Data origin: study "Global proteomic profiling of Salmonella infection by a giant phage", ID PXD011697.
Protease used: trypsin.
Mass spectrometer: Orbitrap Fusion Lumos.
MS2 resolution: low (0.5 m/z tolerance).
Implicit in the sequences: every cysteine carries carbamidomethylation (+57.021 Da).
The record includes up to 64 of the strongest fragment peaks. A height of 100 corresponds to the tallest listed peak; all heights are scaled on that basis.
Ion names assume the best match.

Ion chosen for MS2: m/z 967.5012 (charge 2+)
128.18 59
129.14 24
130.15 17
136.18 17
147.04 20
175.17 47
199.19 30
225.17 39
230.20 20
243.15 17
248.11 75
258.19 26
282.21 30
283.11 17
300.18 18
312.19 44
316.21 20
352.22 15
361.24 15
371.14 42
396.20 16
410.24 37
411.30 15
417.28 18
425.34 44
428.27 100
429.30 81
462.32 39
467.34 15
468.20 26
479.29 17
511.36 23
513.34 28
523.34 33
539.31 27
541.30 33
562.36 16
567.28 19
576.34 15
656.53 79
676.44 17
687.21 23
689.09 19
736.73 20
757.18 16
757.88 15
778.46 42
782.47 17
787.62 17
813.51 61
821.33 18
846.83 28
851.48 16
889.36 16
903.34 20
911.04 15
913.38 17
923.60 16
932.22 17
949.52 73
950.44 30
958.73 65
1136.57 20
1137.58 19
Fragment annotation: y1 +K (147.04) | y2 +T (248.11) | y3 +I (361.24) | y4 +T (462.32) | y6 +DV (676.44) | y7 +H (813.51) | y10 +SHV (1136.57) | y14^2+ (782.47) | b2 +[Acetyl]-IS (243.15) | b3 +G (300.18) | b4 +A (371.14) | b5 +G (428.27) | b6 +I (541.30) | y2-18 (230.20) | b2-18 (225.17) | b3-18 (282.21) | b5-18 (410.24) | b6-18 (523.34) | a1 (128.18) | a6 (513.34) | prec-18^2+ (958.73)
Proposed sequence: [Acetyl]-ISGAGIQESHVHDVTITK, probability 0.65 or anything else, probability 0.35